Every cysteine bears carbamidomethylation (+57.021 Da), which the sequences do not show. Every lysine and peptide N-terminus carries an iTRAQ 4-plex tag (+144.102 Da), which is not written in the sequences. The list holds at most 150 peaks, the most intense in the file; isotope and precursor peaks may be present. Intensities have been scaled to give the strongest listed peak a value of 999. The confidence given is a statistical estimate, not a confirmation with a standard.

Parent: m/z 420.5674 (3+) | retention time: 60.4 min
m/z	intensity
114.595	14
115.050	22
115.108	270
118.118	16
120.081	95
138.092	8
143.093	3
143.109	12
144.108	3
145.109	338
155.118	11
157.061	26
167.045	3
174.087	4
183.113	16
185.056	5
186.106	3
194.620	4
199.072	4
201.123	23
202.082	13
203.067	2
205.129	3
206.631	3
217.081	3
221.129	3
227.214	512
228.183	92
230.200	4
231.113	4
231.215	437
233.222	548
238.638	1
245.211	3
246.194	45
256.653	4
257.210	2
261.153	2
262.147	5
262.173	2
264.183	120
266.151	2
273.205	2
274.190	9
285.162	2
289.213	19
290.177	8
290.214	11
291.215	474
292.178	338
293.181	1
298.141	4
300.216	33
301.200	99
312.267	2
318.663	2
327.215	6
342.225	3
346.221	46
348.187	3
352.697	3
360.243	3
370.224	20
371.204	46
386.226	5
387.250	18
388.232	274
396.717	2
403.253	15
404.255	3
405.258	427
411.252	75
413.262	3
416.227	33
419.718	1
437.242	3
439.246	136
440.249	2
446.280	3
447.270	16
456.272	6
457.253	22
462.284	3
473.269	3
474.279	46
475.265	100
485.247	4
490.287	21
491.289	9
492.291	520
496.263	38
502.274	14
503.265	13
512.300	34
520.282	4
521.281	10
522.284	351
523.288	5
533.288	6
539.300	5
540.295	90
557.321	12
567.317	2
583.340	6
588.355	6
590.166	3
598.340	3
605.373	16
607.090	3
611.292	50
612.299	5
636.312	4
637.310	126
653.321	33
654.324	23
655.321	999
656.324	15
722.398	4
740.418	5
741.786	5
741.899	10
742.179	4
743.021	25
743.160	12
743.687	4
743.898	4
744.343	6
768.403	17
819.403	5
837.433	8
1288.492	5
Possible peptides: {"FFTDLSNK": "99%"}
Calculated mass: 1258.6801 Da
Intensity explained: 66%
Bonds covered: 7 of 7
Annotated peaks:
| m/z | ion |
|---|---|
| 291.215 | y(1) |
| 405.258 | y(2) |
| 492.291 | y(3) |
| 605.373 | y(4) |
| 292.178 | b(1) |
| 439.246 | b(2) |
| 540.295 | b(3) |
| 655.321 | b(4) |
| 768.403 | b(5) |
| 273.205 | y(1)-18 |
| 274.190 | y(1)-17 |
| 387.250 | y(2)-18 |
| 388.232 | y(2)-17 |
| 194.620 | y(2)-17^2+ |
| 474.279 | y(3)-18 |
| 475.265 | y(3)-17 |
| 522.284 | b(3)-18 |
| 637.310 | b(4)-18 |
| 837.433 | b(6)-18 |
| 264.183 | a(1) |
| 411.252 | a(2) |
| 512.300 | a(3) |
| 174.087 | int. SN-28 |
| 183.113 | int. LS-18 |
| 199.072 | int. TD-18 |
| 201.123 | int. LS |
| 202.082 | int. SN |
| 217.081 | int. TD |
| 120.081 | immonium F |
| 145.109 | cleaved tag |
| 115.108 | reporter |
| 293.181 | b(1) 13C |
| 440.249 | b(2) 13C |
| 523.288 | b(3)-18 13C |
| 656.324 | b(4) 13C |

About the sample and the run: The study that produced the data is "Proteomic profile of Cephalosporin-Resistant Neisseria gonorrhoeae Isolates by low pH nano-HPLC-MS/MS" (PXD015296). Organism: Neisseria gonorrhoeae. Experimental condition: material: cells; medium: GC agar; time: 20 h growth; extract: whole-cell lysate, tryptic peptides; itraq channels: reference strain ATCC 49226 (114) and three cephalosporin-resistant clinical isolates (115, 116, 117). Cleavage enzyme: trypsin. Data acquired on Q Exactive.